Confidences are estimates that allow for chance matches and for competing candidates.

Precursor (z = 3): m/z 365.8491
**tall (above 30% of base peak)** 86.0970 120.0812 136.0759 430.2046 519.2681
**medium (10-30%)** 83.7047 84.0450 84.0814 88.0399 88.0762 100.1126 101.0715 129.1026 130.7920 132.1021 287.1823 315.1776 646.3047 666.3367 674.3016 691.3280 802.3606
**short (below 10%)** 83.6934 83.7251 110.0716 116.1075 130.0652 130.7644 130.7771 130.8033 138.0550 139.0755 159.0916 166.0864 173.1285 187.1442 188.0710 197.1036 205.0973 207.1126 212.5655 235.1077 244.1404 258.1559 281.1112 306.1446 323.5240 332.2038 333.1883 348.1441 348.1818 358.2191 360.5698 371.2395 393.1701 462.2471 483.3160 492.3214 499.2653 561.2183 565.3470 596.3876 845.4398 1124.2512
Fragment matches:
205.0973  y1 +W
306.1446  y2 +T
462.2471  y3 +R
519.2681  y4 +G
666.3367  y5 +F
244.1404  b2 +RS
315.1776  b3 +A
430.2046  b4 +D
287.1823  a3
88.0399  imm. D
120.0812  imm. F
159.0916  imm. W
Match: RSADFGRTW
How sure: firm
Next best: none
Chemical formula: C48H70N16O14
Mass error: -0.2 ppm
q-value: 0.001
Protein: Laminin subunit beta-2 (LAMB2, P55268)
Protein positions: 164-172
Species: Homo sapiens
Observed mass: 1094.525 Da

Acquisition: The biological material was derived from Homo sapiens. The sample: material: lung tumor tissue; clinical group: non-small cell lung carcinoma; extract: MHC class I immunoprecipitation (W6/32), eluted peptides. Digestion: none; peptides measured without protease treatment. Data acquired on orbitrap.